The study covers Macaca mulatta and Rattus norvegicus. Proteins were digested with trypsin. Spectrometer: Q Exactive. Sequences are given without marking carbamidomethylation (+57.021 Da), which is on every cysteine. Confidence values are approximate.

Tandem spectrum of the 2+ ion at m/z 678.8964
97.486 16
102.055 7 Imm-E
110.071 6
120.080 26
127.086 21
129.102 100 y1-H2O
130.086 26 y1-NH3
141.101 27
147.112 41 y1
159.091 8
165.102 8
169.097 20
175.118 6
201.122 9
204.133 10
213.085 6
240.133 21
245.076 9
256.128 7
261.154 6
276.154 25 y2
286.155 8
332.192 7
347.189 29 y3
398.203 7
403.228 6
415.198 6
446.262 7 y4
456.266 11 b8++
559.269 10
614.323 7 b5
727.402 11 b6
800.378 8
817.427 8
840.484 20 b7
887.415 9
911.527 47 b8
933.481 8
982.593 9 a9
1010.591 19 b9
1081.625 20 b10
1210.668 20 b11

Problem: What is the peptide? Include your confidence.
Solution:
* RTQEVLLAVAEK (confident, 99%)

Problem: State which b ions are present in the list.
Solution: b5, b6, b7, b8, b9, b10 and b11.